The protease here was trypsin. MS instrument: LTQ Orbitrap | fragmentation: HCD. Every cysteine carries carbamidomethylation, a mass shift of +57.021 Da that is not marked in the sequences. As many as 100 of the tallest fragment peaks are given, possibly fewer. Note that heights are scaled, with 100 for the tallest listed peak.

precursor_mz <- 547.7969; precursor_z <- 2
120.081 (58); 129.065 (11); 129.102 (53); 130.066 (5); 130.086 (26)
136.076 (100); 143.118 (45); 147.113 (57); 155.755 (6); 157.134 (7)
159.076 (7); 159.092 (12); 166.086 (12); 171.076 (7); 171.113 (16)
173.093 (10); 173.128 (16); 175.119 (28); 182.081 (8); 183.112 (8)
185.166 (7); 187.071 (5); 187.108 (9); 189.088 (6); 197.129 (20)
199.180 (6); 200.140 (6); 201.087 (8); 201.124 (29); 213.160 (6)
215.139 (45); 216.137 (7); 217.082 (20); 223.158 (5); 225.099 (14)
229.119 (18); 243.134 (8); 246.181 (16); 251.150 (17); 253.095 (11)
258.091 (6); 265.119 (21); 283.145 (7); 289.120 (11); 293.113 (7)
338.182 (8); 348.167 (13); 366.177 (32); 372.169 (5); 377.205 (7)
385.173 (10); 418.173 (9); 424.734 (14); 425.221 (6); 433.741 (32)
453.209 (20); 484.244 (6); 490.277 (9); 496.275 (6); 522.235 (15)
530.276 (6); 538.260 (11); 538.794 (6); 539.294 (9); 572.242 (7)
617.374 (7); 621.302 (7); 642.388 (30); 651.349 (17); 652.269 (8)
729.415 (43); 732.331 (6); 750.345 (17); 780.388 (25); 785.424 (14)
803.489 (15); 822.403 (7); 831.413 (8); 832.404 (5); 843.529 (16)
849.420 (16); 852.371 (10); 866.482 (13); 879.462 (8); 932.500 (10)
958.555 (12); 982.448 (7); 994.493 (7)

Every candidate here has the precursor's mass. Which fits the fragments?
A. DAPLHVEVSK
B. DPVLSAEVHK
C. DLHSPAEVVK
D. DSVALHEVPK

Option C, DLHSPAEVVK. Looking at matched b and y ions, we get 3 for A, 2 for B, 13 for C and 2 for D.

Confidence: almost certain, 99%
Interpreted peaks: y(1) (147.113), y(2) (246.181), y(6) (642.388), y(7) (729.415), y(8) (866.482), y(8)(2+) (433.741), y(9)(2+) (490.277), b(2) (229.119), b(3) (366.177), b(4) (453.209), b(6) (621.302), b(7) (750.345), b(8) (849.420), y(1)-H2O (129.102), y(1)-NH3 (130.086), y(8)-H2O(2+) (424.734), y(8)-NH3(2+) (425.221), b(3)-H2O (348.167), b(7)-H2O (732.331), b(8)-H2O (831.413), a(2) (201.124), a(3) (338.182), parent-H2O(2+) (538.794), internal-SPAE (385.173), internal-PAEVV (496.275)